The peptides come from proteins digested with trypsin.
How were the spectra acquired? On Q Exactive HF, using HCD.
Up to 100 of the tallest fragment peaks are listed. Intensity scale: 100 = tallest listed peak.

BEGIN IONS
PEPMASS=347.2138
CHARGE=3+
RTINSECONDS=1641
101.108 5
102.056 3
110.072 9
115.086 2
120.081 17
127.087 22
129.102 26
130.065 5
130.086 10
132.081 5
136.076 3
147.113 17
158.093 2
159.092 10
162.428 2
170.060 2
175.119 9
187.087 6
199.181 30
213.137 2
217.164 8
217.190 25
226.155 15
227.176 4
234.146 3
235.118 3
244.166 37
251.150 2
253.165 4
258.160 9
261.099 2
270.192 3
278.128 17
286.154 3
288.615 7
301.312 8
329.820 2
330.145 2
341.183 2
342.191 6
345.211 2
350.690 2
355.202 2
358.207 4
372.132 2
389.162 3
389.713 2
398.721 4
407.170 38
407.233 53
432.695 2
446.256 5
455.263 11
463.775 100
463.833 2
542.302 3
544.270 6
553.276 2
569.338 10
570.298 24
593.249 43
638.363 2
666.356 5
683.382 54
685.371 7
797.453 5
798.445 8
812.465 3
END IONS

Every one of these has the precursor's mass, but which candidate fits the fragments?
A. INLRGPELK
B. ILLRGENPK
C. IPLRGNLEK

B - ILLRGENPK. How many b and y ions match? 2 for A, 8 for B and 2 for C.

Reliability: 99%
Labelled peaks:
mz,ion
463.775,y8(2+)
407.233,y7(2+)
244.166,y2
199.181,a2
129.102,y1-H2O
147.113,y1
226.155,y2-H2O
455.263,y8-NH3(2+)
130.086,y1-NH3
544.270,y5
101.108,K immonium
227.176,b2
398.721,y7-NH3(2+)
358.207,y3
102.056,E immonium
350.690,y6(2+)
341.183,y3-NH3